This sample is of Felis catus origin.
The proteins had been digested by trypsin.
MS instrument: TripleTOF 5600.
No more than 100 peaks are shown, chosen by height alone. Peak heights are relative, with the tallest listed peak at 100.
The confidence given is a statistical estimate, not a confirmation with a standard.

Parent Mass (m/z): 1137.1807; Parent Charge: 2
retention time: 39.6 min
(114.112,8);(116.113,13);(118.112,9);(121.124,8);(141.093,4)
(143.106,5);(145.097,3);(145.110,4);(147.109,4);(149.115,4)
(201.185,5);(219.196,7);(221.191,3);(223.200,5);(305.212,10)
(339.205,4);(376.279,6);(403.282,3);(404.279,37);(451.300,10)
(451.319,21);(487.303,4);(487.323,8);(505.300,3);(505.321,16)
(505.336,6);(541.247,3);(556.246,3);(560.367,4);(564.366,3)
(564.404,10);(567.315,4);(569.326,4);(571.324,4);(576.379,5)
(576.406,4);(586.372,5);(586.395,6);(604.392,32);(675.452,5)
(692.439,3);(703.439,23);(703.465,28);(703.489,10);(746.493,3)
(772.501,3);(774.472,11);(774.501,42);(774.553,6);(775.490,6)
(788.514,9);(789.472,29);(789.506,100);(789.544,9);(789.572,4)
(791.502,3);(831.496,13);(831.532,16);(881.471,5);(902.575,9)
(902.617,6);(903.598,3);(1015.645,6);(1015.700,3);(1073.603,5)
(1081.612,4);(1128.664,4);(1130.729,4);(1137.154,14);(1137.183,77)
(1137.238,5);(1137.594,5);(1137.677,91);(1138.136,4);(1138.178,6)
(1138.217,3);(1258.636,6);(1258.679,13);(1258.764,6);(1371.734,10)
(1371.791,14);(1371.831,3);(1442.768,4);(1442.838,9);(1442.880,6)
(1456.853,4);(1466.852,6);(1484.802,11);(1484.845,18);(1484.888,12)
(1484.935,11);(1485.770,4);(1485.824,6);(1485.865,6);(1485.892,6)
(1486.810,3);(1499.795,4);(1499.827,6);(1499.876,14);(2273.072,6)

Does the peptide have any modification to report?
Yes. Modification entry: an iTRAQ 8-plex tag on the N-terminus and an iTRAQ 8-plex tag on K16.

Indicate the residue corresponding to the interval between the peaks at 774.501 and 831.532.
Spacing 57.031 -> glycine (G), residue mass 57.021.

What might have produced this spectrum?
[iTRAQ8plex]-VTVVAGPSQDIIPQLK[iTRAQ8plex]
Estimated probability: 99%

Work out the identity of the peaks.
114.112 [tag reporter], 116.113 [tag reporter], 118.112 [tag reporter], 305.212 [intact tag], 339.205 [internal-IPQ], 376.279 [a_1], 404.279 [b_1], 451.319 [y_1], 487.323 [b_2-H2O], 505.336 [b_2], 564.404 [y_2], 576.406 [a_3], 586.395 [b_3-H2O], 604.392 [b_3], 703.465 [b_4], 772.501 [y_4-NH3], 774.501 [b_5], 789.506 [y_4], 831.532 [b_6], 1015.700 [y_6], 1128.664 [precursor-NH3 2+], 1130.729 [y_7], 1137.183 [precursor 2+], 1137.677 [precursor 2+ M+1], 1138.178 [precursor 2+ M+2], 1258.679 [b_10], 1258.764 [y_8], 1371.791 [b_11], 1442.838 [y_10], 1466.852 [b_12-H2O], 1484.845 [b_12], 1499.876 [y_11]

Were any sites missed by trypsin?
It has none.

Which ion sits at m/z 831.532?
The peak at m/z 831.532 is b_6: the first 6 residues (VTVVAG), charge 1+.

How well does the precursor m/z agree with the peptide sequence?
We calculate m/z 1137.1881, so the error is -6.5 ppm.